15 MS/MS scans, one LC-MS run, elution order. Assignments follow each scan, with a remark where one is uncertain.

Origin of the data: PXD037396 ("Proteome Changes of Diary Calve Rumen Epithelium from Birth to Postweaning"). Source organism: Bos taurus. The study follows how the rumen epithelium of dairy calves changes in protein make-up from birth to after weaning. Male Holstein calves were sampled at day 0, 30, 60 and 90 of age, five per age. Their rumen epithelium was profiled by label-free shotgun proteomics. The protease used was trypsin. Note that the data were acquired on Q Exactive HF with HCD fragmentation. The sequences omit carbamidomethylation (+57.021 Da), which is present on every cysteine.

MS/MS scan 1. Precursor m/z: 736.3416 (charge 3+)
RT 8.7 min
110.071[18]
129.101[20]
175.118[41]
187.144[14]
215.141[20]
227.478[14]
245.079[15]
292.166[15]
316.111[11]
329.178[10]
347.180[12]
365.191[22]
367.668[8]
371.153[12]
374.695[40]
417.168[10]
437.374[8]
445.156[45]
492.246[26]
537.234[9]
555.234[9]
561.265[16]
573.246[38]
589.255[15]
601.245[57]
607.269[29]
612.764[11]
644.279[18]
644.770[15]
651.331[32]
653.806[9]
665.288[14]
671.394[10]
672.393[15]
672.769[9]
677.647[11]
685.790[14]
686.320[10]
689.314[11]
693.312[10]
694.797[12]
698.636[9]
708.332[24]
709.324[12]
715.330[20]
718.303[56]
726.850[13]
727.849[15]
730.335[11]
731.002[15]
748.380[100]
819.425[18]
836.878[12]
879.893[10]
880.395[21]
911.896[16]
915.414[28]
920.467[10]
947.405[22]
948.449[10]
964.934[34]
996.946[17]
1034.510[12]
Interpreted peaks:
mz,ion
175.118,y1
651.331,y6
748.380,y7
374.695,y7^2
819.425,y8
920.467,y9
1034.510,y10
911.896,y16^2
947.405,y17^2
996.946,y18^2
215.141,b2
644.279,b11^2
694.797,b12^2
715.330,y13-H2O^2
964.934,y18-CH4SO^2
685.790,b12-H2O^2
187.144,a2
730.335,precursor-H2O^3
110.071,imm H
Peptide call: LTVASHEEM[Oxidation]HNTAPPGQGHR and a sodium ion in place of a proton (+21.982 Da), position not fixed by the fragments
Assignment confidence: 40%

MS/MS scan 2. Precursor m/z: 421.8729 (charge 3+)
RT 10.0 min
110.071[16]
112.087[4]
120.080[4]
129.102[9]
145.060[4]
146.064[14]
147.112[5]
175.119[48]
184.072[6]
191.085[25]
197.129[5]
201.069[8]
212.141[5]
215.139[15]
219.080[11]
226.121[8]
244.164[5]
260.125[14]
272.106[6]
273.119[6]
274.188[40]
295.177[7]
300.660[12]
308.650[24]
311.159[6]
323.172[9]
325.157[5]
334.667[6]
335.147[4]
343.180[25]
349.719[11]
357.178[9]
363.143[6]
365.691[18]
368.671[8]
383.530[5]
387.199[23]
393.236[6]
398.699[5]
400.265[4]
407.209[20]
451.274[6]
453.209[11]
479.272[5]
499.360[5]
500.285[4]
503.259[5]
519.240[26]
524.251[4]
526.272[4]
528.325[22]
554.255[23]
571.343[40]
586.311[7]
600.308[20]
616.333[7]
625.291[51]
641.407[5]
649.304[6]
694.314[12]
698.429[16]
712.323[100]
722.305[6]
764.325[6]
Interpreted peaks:
mz,ion
175.119,y1
387.199,y3
500.285,y4
526.272,y8^2
383.530,y9^3
764.325,b6
273.119,y2-NH3
110.071,imm H
112.087,imm R-NH3
Peptide call: DPEREHLPDR
Assignment confidence: 60%

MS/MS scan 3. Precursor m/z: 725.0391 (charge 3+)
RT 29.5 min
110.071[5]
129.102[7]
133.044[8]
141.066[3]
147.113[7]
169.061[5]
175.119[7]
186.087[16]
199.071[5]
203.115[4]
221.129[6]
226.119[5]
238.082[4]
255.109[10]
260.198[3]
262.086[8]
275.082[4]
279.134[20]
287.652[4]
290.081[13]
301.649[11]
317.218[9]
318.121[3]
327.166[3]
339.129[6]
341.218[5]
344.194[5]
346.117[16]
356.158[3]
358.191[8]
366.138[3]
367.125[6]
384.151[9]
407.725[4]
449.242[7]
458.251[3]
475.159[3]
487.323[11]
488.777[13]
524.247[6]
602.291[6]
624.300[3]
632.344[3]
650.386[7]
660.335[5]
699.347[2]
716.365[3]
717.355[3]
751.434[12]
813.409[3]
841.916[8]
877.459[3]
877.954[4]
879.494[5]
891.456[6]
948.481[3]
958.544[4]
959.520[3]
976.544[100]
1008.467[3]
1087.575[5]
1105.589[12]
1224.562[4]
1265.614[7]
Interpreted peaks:
mz,ion
279.134,y2
602.291,b5
301.649,b5^2
358.191,b6^2
407.725,b7^2
458.251,b8^2
716.365,b13^2
813.409,b15^2
841.916,b16^2
891.456,b17^2
449.242,b8-H2O^2
110.071,imm H
133.044,imm C(cam)
Peptide call: RNHGHIVTVASVCGHGVIPY
Assignment confidence: 90%
Formula: C95H149N31O26S | Precursor mass error: -2.6 ppm | Cleavages seen: 9 of 19 | From protein: 17beta-estradiol 17-dehydrogenase (HSD17B13, Q29RS1) | Location: 162-181

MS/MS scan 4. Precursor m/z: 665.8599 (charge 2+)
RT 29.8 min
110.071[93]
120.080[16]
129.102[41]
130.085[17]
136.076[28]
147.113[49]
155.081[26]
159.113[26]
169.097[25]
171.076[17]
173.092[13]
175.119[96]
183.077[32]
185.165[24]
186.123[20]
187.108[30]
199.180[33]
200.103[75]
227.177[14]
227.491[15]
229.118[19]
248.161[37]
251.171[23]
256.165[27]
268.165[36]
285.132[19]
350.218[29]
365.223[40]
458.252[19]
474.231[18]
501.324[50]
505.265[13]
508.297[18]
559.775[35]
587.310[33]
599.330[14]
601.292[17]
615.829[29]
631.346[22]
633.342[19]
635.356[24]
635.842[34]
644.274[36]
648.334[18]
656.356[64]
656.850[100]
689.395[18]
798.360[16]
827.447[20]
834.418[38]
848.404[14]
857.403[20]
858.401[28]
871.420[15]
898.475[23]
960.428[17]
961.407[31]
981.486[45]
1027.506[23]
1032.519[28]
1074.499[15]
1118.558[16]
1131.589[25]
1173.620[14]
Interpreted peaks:
mz,ion
147.113,y1
248.161,y2
505.265,y5
834.418,y8
981.486,y9
1118.558,y10
559.775,y10^2
350.218,b3
129.102,y1-H2O
130.085,y1-NH3
185.165,a2
656.850,precursor-H2O^2
256.165,internal IAA
110.071,imm H
120.080,imm F
Peptide call: VLHFSEIAAN[Deamidated]TK
Assignment confidence: 80%

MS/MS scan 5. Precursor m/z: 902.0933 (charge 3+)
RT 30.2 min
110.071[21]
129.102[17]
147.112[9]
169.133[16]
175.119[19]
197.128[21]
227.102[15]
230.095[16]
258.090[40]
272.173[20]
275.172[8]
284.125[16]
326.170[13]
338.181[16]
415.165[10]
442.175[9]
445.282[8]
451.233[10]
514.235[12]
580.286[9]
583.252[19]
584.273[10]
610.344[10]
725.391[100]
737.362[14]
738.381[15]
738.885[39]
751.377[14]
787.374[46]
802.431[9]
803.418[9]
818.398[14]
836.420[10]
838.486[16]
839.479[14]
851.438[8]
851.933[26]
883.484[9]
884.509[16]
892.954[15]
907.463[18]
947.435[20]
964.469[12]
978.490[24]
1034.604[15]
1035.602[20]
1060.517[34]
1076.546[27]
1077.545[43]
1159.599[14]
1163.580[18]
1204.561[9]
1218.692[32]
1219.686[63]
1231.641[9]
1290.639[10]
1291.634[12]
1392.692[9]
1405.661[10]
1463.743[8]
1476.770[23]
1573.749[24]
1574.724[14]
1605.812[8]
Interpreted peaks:
mz,ion
175.119,y1
451.233,y3
737.362,y6
836.420,y7
907.463,y8
978.490,y9
1163.580,y11
1291.634,y12
1392.692,y13
1463.743,y14
338.181,b3
580.286,b5
110.071,imm H
Peptide call: TVHQNSIYHCATQGQAAVAQSFER isolated at M+1
Assignment confidence: 98%
Formula: C114H175N37O38S | Cleavages seen: 12 of 23

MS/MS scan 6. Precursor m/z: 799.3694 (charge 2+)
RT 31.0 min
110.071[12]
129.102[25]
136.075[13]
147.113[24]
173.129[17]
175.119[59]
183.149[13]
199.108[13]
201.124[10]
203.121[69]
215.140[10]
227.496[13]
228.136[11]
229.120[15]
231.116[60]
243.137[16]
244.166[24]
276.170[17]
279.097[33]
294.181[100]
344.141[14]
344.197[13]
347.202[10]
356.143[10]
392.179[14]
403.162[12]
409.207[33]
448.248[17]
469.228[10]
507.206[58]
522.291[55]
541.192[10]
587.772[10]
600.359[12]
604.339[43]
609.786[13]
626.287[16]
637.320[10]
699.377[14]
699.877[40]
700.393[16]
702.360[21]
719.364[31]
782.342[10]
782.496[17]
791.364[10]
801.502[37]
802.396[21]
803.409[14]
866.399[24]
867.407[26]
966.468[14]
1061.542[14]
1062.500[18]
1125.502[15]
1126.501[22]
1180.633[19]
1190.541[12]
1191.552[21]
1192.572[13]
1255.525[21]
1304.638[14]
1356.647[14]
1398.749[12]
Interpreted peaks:
mz,ion
175.119,y1
276.170,y2
347.202,y3
448.248,y4
604.339,y6
719.364,y7
866.399,y8
1125.502,y10
231.116,b2
344.197,b3
802.396,y8-CH4SO
1190.541,y11-CH4SO
203.121,a2
403.162,internal LEC
867.407,y8 M+1
Peptide call: MVLECVM[Oxidation]N[Deamidated]GVTATR
Assignment confidence: 99%
Formula: C64H112N18O23S3 | Precursor mass error: -4.2 ppm | Cleavages seen: 10 of 13 | From protein: Fatty acid-binding protein, adipocyte (FABP4, P48035) | Location: 114-127

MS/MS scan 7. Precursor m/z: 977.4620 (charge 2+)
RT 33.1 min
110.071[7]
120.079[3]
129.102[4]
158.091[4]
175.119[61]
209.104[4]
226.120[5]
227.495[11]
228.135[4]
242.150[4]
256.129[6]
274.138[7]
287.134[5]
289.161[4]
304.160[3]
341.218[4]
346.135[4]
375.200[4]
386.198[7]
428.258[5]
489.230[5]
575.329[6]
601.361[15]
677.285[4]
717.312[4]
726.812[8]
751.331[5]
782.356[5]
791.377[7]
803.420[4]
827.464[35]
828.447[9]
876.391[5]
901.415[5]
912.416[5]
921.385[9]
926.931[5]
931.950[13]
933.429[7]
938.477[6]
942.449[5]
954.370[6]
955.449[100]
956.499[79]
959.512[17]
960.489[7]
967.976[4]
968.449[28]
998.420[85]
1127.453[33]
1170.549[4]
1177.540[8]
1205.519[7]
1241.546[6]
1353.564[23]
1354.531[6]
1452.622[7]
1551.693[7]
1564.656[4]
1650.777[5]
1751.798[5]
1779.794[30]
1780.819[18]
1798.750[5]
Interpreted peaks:
mz,ion
175.119,y1
304.160,y2
601.361,y5
827.464,y7
956.499,y8
791.377,y13^2
1751.798,y15
926.931,y16^2
274.138,b3
998.420,b9
1127.453,b10
1353.564,b12
1452.622,b13
1551.693,b14
1650.777,b15
1779.794,b16
158.091,y1-NH3
287.134,y2-NH3
386.198,y3-NH3
938.477,y8-H2O
1177.540,y10-NH3
1564.656,y13-NH3
782.356,y13-H2O^2
256.129,b3-H2O
968.449,precursor-H2O^2
228.135,internal QV
Peptide call: TTAVCQVTDEPEVVVER plus a sodium ion in place of a proton (+21.982 Da), site not determined
Assignment confidence: 90%
From protein: Protein-glutamine gamma-glutamyltransferase E (TGM3, A6QP57) | Location: 570-586

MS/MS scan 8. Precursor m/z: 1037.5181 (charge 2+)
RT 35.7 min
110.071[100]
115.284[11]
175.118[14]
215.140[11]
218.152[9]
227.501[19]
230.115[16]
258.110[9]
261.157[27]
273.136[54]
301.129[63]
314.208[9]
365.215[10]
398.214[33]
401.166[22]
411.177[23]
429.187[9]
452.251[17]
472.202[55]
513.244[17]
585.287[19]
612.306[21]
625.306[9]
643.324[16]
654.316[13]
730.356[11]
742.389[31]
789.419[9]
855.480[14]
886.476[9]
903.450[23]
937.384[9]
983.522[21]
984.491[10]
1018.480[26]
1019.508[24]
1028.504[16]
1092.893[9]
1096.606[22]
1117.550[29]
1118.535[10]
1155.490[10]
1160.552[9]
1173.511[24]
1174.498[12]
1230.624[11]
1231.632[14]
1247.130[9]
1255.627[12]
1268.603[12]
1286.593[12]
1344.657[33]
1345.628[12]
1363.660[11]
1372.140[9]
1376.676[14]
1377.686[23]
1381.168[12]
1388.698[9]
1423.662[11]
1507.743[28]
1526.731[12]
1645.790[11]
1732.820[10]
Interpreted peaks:
mz,ion
175.118,y1
789.419,y7
903.450,y8
1018.480,y9
1117.550,y10
1230.624,y11
1507.743,y13
230.115,b3
730.356,b7
643.324,b12^2
1268.603,b12-NH3
1028.504,precursor-H2O^2
110.071,imm H
1231.632,y11 M+1
Peptide call: GATLSHYNIVN[Deamidated]NANMIGQR
Assignment confidence: 95%
Formula: C87H140N28O29S | Precursor mass error: +7.5 ppm | Cleavages seen: 9 of 18 | From protein: Medium-chain acyl-CoA ligase ACSF2, mitochondrial (ACSF2, Q17QJ1) | Location: 272-290

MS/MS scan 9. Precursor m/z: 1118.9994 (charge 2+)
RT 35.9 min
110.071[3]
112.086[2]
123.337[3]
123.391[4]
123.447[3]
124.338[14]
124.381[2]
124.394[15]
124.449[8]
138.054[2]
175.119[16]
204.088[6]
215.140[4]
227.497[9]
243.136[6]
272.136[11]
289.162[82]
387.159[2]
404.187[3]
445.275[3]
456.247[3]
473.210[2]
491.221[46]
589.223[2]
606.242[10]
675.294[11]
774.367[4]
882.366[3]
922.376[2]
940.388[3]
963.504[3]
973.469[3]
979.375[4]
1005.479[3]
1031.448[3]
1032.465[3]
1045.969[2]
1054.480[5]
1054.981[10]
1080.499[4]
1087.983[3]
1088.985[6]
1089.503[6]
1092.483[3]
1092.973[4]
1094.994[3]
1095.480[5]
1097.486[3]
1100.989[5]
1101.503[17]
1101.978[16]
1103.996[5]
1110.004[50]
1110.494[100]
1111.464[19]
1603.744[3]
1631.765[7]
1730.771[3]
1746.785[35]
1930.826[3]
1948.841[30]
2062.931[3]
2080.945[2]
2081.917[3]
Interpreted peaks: no assignments
Peptide call: no peptide assigned

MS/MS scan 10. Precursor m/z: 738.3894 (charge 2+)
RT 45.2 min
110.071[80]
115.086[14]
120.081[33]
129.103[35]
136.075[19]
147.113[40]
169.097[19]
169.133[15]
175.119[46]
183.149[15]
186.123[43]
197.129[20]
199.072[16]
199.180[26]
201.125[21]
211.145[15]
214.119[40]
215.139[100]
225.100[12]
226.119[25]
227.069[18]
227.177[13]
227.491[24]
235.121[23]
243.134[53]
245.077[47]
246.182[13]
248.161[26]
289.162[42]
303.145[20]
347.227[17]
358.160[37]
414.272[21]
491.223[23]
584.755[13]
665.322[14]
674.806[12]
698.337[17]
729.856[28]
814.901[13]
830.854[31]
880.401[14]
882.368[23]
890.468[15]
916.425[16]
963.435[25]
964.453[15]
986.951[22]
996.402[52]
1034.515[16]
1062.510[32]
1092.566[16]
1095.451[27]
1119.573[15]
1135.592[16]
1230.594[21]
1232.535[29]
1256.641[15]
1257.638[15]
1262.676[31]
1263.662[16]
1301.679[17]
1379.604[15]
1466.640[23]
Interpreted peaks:
mz,ion
147.113,y1
246.182,y2
414.272,y4
1092.566,y10
1262.676,y12
214.119,b2
963.435,b9
1062.510,b10
1230.594,b12
129.103,y1-H2O
186.123,a2
1034.515,a10
Peptide call: NVGLDIEAEVPAVK + a sodium ion in place of a proton (+21.982 Da) (site open)
Assignment confidence: 40%

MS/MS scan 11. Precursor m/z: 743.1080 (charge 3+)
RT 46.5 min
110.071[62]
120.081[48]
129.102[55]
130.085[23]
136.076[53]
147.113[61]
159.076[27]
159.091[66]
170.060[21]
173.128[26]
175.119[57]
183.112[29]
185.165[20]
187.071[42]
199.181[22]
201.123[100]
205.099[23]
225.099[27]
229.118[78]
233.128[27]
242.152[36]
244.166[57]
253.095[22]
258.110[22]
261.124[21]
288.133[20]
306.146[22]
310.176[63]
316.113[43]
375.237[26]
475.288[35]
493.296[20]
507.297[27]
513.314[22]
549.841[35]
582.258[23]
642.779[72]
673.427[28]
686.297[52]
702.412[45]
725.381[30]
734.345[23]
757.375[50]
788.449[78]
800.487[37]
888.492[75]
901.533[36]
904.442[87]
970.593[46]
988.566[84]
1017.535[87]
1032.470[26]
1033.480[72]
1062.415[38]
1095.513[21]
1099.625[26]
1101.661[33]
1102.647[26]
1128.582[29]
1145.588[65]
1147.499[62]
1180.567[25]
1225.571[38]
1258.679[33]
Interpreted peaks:
mz,ion
147.113,y1
673.427,y7
788.449,y8
901.533,y9
988.566,y10
1101.661,y11
507.297,b10^2
129.102,y1-H2O
130.085,y1-NH3
Peptide call: KVAGM[Oxidation]AKPTLIISLN[Deamidated]GGVVTIK
Assignment confidence: 65%
Not ruled out: KVAGMAKP[Oxidation]TLIISLN[Deamidated]GGVVTIK (25%)
The doubt is over which residue is modified.
From protein: Fatty acid-binding protein, adipocyte (FABP4, P48035) | Location: 32-53

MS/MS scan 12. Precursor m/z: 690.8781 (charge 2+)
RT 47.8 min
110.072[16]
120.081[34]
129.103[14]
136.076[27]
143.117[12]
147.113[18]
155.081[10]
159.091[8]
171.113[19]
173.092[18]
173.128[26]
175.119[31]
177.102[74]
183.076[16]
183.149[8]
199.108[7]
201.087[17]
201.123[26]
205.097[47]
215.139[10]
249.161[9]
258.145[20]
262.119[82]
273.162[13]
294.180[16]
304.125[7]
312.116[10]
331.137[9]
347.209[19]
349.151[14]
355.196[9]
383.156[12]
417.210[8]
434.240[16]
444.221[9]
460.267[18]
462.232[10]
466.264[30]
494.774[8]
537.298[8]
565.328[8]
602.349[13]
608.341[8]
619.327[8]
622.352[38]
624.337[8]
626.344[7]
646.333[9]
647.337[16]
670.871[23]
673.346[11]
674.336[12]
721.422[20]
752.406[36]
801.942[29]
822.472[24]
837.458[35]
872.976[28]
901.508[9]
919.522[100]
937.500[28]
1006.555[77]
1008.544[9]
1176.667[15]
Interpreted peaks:
mz,ion
147.113,y1
294.180,y2
466.264,y4
565.328,y5
622.352,y6
721.422,y7
822.472,y8
919.522,y9
460.267,y9^2
1006.555,y10
1176.667,y12
205.097,b2
262.119,b3
462.232,b5
129.103,y1-H2O
347.209,y3-H2O
901.508,y9-H2O
494.774,y10-H2O^2
444.221,b5-H2O
177.102,a2
434.240,a5
143.117,internal GL-CO
155.081,internal TA-H2O
171.113,internal GL
173.092,internal TA
173.128,internal LS-CO
199.108,internal PT
201.123,internal LS
258.145,internal GLS
355.196,internal GLSP
120.081,imm F
Peptide call: GFGLSPTVGVTAFK
Assignment confidence: 99%
Formula: C65H101N15O18 | Precursor mass error: -2.4 ppm | Cleavages seen: 11 of 13 | From protein: Alpha-2-macroglobulin like 1 (A2ML1, F1MB32) | Location: 779-792

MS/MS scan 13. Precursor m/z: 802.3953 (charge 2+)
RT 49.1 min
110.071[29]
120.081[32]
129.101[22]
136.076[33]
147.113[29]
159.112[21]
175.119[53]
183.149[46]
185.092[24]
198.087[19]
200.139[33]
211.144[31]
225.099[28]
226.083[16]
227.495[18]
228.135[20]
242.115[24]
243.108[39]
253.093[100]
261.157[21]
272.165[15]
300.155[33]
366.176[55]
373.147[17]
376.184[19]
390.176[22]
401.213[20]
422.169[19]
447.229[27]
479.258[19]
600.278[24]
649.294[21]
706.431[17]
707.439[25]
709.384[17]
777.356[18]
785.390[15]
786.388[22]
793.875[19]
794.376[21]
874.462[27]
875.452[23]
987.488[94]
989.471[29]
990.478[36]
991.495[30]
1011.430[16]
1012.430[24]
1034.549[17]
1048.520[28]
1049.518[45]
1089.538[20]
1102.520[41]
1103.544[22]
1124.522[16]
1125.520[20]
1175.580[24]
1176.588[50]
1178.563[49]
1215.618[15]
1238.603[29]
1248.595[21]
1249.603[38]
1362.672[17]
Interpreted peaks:
mz,ion
175.119,y1
401.213,y3
1049.518,y9
1178.563,y10
1249.603,y11
1362.672,y12
242.115,b3
793.875,precursor-NH3^2
120.081,imm F
794.376,precursor-NH3^2 M+1
Peptide call: GSPLAEGPQ[Deamidated]AFFPER
Assignment confidence: 45%

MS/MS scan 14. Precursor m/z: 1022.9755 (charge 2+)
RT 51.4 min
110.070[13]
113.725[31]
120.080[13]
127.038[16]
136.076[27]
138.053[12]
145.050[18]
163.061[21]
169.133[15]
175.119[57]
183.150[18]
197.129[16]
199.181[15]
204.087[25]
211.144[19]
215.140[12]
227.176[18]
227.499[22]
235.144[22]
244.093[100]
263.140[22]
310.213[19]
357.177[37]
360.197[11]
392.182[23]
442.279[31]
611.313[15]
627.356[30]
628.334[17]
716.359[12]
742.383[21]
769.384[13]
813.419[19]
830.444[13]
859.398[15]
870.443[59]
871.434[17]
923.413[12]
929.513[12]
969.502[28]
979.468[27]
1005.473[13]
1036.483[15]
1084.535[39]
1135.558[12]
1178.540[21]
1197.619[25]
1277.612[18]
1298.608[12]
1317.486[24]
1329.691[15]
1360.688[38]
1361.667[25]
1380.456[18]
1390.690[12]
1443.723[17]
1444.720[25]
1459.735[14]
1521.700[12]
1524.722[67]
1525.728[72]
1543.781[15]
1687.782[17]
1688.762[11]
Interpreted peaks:
mz,ion
175.119,y1
923.413,y7
1036.483,y8
1135.558,y9
1524.722,y12
1687.782,y13
244.093,b2
357.177,b3
392.182,internal EYV
136.076,imm Y
1525.728,y12 M+1
Peptide call: DQIYPEYVIEYTEPER isolated at M+1
Assignment confidence: 99%
Formula: C93H134N20O32 | Cleavages seen: 7 of 15 | From protein: Zinc finger CCCH-type containing, antiviral 1 (ZC3HAV1, E1BCF8) | Location: 873-888

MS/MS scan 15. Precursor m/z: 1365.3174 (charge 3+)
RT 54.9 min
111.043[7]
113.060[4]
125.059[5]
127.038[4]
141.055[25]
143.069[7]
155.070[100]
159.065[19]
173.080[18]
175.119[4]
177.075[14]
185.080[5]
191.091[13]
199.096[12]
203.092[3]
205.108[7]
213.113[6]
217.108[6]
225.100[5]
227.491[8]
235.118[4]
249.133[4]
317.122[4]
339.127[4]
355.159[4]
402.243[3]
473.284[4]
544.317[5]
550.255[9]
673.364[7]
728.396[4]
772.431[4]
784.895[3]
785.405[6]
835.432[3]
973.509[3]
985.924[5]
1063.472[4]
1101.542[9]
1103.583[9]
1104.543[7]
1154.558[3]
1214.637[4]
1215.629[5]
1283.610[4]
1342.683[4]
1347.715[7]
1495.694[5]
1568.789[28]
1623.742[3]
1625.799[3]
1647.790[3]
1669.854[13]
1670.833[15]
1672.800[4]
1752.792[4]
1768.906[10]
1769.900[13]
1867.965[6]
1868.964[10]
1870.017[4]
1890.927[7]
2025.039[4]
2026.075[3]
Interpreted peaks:
mz,ion
175.119,y1
402.243,y3
473.284,y4
544.317,y5
673.364,y6
772.431,y7
1101.542,y10
1214.637,y11
1342.683,y12
1568.789,y14
784.895,y14^2
1669.854,y15
835.432,y15^2
1768.906,y16
1867.965,y17
225.100,b2
550.255,b5
1104.543,b10
1495.694,b13
1623.742,b14
1752.792,b15
1063.472,b19^2
355.159,internal PEQ
1769.900,y16 M+1
1868.964,y17 M+1
Peptide call: SHPLDPINTEDFEQECGVGVVVTPEQIEEAVEAAINR isolated at M+2
Assignment confidence: 95%
Formula: C175H275N47O64S | Cleavages seen: 20 of 36 | From protein: Glutamine--tRNA ligase (QARS1, Q3MHH4) | Location: 96-132